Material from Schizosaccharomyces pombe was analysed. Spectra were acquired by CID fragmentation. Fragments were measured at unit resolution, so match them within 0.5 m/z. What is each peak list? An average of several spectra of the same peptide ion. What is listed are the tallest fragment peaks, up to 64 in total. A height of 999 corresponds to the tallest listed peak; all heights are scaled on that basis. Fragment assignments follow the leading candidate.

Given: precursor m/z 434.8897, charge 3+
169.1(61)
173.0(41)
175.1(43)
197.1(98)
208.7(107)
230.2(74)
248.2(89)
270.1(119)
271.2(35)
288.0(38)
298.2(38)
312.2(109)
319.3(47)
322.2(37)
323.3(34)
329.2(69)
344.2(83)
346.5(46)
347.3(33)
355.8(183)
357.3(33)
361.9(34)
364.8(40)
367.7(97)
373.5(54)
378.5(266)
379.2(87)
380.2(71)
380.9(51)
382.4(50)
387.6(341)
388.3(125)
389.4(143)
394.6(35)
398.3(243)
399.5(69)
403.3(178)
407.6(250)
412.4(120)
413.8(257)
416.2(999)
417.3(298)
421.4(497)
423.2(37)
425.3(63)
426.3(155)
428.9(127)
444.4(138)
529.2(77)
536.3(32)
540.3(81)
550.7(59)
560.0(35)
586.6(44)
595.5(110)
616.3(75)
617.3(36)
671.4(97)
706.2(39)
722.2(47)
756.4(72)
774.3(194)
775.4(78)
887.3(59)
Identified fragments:
ion	m/z
y2 +TK	248.2
y3 +A	319.3
y4 +P	416.2
y4^2	208.7
y5 +I	529.2
y6 +S	616.3
y7^2 +M[Oxidation]	382.4
y11^2	595.5
b3 +LAH	322.2
b4^2 +A	197.1
b5 +M[Oxidation]	540.3
b6^2 +M[Oxidation]	344.2
b7 +S	774.3
b7^2	387.6
b8 +I	887.3
b8^2	444.4
y2-H2O	230.2
y4-H2O	398.3
precursor-H2O^3	428.9
y4 isotope	417.3
y6 isotope	617.3
b7 isotope	775.4
Proposed sequence: LAHAM[Oxidation]M[Oxidation]SIPATK 99%
Molecular formula: C55H95N15O17S2 | Theoretical neutral mass: 1301.6472 Da | Backbone bonds with an ion: 9 of 11 | Organism: Schizosaccharomyces pombe | Stretches of unproven order: A2-H3, T11-K12